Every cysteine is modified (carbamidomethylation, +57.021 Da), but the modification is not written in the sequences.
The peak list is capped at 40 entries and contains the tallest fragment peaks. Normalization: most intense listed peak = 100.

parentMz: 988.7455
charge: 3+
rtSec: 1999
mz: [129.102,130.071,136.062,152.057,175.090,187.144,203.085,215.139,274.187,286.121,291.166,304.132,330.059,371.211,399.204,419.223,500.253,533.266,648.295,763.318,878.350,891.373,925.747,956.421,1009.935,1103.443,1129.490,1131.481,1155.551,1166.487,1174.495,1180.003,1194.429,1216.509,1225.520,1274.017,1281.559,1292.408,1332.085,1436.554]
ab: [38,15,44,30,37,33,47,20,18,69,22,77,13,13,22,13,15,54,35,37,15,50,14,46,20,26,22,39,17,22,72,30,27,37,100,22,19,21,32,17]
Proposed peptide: MATLTSGGEKPNKDLESCS(ph)DDDNQGSK - possible; else MATLTSGGEKPNKDLES(ph)CSDDDNQGSK - possible
The fragments leave the site open.
Organism: Homo sapiens
Observed mass: 2963.215 Da
Fragment assignments (best match):
* 129.10 = y1-H2O+
* 175.09 = a2+
* 187.14 = TL-CO internal
* 203.09 = b2+
* 215.14 = TL internal
* 286.12 = b3-H2O+
* 291.17 = y3+
* 304.13 = b3+
* 399.20 = b4-H2O+
* 419.22 = y4+
* 500.25 = b5-H2O+
* 533.27 = y5+
* 648.30 = y6+
* 763.32 = y7+
* 878.35 = y8+
* 1009.94 = y18-H3PO4++
* 1131.48 = y21-H3PO4++
* 1194.43 = y11-H3PO4+
* 1225.52 = y23-H3PO4++
* 1292.41 = y11+
* 1436.55 = y13-H3PO4+

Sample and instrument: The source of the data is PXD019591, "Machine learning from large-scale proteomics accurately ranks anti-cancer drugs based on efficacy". Sample origin: Homo sapiens. Digested with trypsin. The measurements were made on Q Exactive Plus.